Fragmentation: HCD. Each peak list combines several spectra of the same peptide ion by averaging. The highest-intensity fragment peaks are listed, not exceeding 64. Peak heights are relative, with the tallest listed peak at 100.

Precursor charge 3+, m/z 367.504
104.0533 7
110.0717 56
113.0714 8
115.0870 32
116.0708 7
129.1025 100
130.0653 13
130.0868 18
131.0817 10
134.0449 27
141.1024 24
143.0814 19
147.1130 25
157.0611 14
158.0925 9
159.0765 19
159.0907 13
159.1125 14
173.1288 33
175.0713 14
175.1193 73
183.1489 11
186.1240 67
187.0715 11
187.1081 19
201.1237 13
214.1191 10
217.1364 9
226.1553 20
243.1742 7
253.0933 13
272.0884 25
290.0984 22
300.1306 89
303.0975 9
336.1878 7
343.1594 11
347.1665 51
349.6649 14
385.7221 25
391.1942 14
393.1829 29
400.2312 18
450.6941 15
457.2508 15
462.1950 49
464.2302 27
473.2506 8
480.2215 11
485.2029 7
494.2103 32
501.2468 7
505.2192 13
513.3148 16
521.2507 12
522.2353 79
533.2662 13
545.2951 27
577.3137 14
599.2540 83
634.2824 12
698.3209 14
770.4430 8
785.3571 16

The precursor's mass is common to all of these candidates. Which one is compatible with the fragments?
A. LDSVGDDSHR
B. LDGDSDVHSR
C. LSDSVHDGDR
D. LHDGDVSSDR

It's C: LSDSVHDGDR.

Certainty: firm
Ions assigned:
175.1193	y1
347.1665	y3
462.1950	y4
599.2540	y5
300.1306	y5++
698.3209	y6
349.6649	y6++
785.3571	y7
393.1829	y7++
450.6941	y8++
494.2103	y9++
201.1237	b2
158.0925	y1-NH3
485.2029	y9-H2O++
173.1288	a2
272.0884	internal SDS-H2O
290.0984	internal SDS
110.0717	H immonium